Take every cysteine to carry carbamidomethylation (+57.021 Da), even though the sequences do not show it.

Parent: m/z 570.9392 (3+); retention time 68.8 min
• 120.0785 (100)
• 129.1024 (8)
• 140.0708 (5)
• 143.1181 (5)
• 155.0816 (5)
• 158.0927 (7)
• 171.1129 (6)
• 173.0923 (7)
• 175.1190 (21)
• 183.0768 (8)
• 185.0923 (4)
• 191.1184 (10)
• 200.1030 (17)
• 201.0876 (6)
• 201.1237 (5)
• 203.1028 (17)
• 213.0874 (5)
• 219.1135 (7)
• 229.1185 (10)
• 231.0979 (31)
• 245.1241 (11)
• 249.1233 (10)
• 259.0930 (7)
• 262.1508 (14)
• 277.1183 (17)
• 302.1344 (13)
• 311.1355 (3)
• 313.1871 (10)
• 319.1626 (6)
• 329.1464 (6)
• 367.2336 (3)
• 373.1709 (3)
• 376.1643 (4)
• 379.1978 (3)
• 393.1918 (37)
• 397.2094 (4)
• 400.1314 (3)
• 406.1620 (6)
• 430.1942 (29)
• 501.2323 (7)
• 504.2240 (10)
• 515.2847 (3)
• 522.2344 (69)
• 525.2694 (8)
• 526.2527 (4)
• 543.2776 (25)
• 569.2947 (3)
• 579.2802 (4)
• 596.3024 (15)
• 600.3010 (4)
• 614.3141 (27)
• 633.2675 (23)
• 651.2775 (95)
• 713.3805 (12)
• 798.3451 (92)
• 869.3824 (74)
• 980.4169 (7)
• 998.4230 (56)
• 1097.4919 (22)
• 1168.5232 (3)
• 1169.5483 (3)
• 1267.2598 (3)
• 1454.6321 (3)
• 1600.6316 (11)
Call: TEAQIAVEAFEEMSR - 99%
Elemental formula: C72H115N19O27S | Error: +1.6 ppm | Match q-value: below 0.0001 | Protein: F-ATPase delta subunit (C4QJA1) | Position in protein: 141-155 | Organism: Schistosoma mansoni | Precursor neutral mass: 1709.796 Da
Marked peaks: 175.1190 is y(1) | 262.1508 is y(2) | 393.1918 is y(3) | 522.2344 is y(4) | 651.2775 is y(5) | 798.3451 is y(6) | 869.3824 is y(7) | 998.4230 is y(8) | 1097.4919 is y(9) | 1168.5232 is y(10) | 231.0979 is b(2) | 302.1344 is b(3) | 430.1942 is b(4) | 543.2776 is b(5) | 614.3141 is b(6) | 713.3805 is b(7) | 158.0927 is y(1)-NH3 | 245.1241 is y(2)-NH3 | 376.1643 is y(3)-NH3 | 504.2240 is y(4)-H2O | 633.2675 is y(5)-H2O | 980.4169 is y(8)-H2O | 213.0874 is b(2)-H2O | 525.2694 is b(5)-H2O | 526.2527 is b(5)-NH3 | 596.3024 is b(6)-H2O | 203.1028 is a(2) | 515.2847 is a(5) | 143.1181 is internal AV-CO | 171.1129 is internal AV | 173.0923 is internal EA-CO | 183.0768 is internal EA-H2O | 191.1184 is internal AF-CO | 200.1030 is internal AQ | 201.0876 is internal EA | 201.1237 is internal VE-CO | 219.1135 is internal AF | 229.1185 is internal VE | 249.1233 is internal FE-CO | 259.0930 is internal EE | 277.1183 is internal FE | 311.1355 is internal EAQ-H2O | 313.1871 is internal AQI | 329.1464 is internal EAQ | 406.1620 is internal FEE | 120.0785 is Imm-F

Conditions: The sample material stems from Schistosoma mansoni. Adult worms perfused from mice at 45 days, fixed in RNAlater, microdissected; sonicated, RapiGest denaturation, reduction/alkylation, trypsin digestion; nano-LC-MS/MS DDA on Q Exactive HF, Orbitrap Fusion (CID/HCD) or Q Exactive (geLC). Recorded for this sample: material: esophageal fragment; time: adult, 45 days after mouse infection. Peptides were produced with trypsin as the protease.